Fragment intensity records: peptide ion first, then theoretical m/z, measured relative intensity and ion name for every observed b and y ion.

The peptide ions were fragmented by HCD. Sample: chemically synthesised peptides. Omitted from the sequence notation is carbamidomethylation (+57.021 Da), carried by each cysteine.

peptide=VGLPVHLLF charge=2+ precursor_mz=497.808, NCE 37
- 895.540, 190 "y8"
- 838.519, 90 "y7"
- 829.529, 40 "b8"
- 725.434, 819 "y6"
- 716.445, 300 "b7"
- 628.382, 100 "y5"
- 603.361, 420 "b6"
- 529.313, 809 "y4"
- 466.302, 100 "b5"
- 448.274, 549 "y8^2"
- 367.234, 90 "b4"
- 363.221, 200 "y6^2"
- 302.184, 170 "b6^2"
- 279.170, 170 "y2"
- 270.181, 190 "b3"
- 166.086, 939 "y1"
- 157.097, 999 "b2"

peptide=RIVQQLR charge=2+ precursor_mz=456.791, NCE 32
- 756.473, 579 "y6"
- 738.462, 360 "b6"
- 643.389, 539 "y5"
- 625.378, 549 "b5"
- 544.320, 140 "y4"
- 497.319, 290 "b4"
- 416.262, 40 "y3"
- 369.261, 180 "b3"
- 313.193, 80 "b5^2"
- 288.203, 80 "y2"
- 270.192, 50 "b2"
- 249.163, 80 "b4^2"
- 175.119, 999 "y1"

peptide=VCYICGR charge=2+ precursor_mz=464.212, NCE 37
- 828.349, 450 "y6"
- 668.318, 999 "y5"
- 505.255, 519 "y4"
- 392.171, 360 "y3"
- 260.106, 210 "b2"
- 232.140, 120 "y2"
- 175.119, 130 "y1"

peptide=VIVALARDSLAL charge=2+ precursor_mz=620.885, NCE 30
- 1141.694, 50 "y11"
- 1109.668, 150 "b11"
- 1038.631, 330 "b10"
- 1028.610, 999 "y10"
- 929.541, 599 "y9"
- 925.547, 210 "b9"
- 858.504, 440 "y8"
- 745.420, 340 "y7"
- 674.383, 70 "y6"
- 463.277, 70 "b9^2"
- 383.265, 150 "b4"
- 312.228, 210 "b3"
- 213.160, 809 "b2"
- 203.139, 340 "y2"
- 132.102, 320 "y1"

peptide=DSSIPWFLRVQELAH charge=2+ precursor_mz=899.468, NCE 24
- 1642.859, 40 "b14"
- 1571.822, 30 "b13"
- 1458.738, 30 "b12"
- 1395.753, 280 "y11"
- 1298.700, 30 "y10"
- 1201.636, 30 "b10"
- 1112.621, 60 "y9"
- 1102.568, 30 "b9"
- 965.553, 60 "y8"
- 852.469, 60 "y7"
- 841.954, 280 "y14^2"
- 821.933, 40 "b14^2"
- 798.438, 80 "y13^2"
- 754.922, 60 "y12^2"
- 729.872, 40 "b12^2"
- 698.380, 999 "y11^2"
- 597.299, 20 "y5"
- 469.241, 50 "y4"
- 403.182, 70 "b4"
- 340.198, 110 "y3"
- 290.098, 80 "b3"
- 227.114, 250 "y2"
- 203.066, 20 "b2"
- 156.077, 699 "y1"

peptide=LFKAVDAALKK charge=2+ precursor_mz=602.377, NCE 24
- 1090.662, 30 "y10"
- 1057.641, 120 "b10"
- 943.594, 330 "y9"
- 929.545, 160 "b9"
- 815.499, 699 "y8"
- 744.461, 310 "y7"
- 674.387, 150 "b6"
- 645.393, 180 "y6"
- 559.360, 90 "b5"
- 545.835, 410 "y10^2"
- 530.366, 190 "y5"
- 472.300, 999 "y9^2"
- 460.292, 200 "b4"
- 459.329, 30 "y4"
- 389.255, 60 "b3"
- 388.292, 30 "y3"
- 275.208, 80 "y2"
- 261.160, 160 "b2"
- 147.113, 270 "y1"

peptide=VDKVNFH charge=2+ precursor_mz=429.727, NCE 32
- 759.378, 300 "y6"
- 644.352, 250 "y5"
- 516.257, 519 "y4"
- 442.266, 50 "b4"
- 417.188, 380 "y3"
- 380.193, 360 "y6^2"
- 343.198, 60 "b3"
- 322.679, 210 "y5^2"
- 303.145, 270 "y2"
- 215.103, 100 "b2"
- 156.077, 999 "y1"

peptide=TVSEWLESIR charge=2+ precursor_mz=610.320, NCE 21
- 1019.516, 999 "y8"
- 932.484, 90 "y7"
- 845.404, 20 "b7"
- 803.441, 220 "y6"
- 716.361, 20 "b6"
- 617.362, 170 "y5"
- 603.277, 50 "b5"
- 559.796, 20 "y9^2"
- 510.261, 110 "y8^2"
- 504.278, 130 "y4"
- 417.198, 60 "b4"
- 402.224, 20 "y6^2"
- 375.235, 80 "y3"
- 288.203, 20 "y2"
- 288.155, 60 "b3"
- 201.123, 460 "b2"
- 175.119, 40 "y1"

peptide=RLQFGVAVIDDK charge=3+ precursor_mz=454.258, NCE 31
- 871.515, 40 "b8"
- 816.446, 50 "y8"
- 772.446, 260 "b7"
- 759.425, 70 "y7"
- 701.409, 480 "b6"
- 660.356, 579 "y6"
- 602.341, 999 "b5"
- 589.319, 340 "y5"
- 545.319, 110 "b4"
- 490.251, 609 "y4"
- 398.251, 460 "b3"
- 377.167, 380 "y3"
- 351.208, 20 "b6^2"
- 301.674, 120 "b5^2"
- 295.163, 30 "y5^2"
- 273.163, 70 "b4^2"
- 270.192, 60 "b2"
- 262.140, 450 "y2"
- 245.629, 10 "y4^2"
- 199.629, 40 "b3^2"
- 147.113, 130 "y1"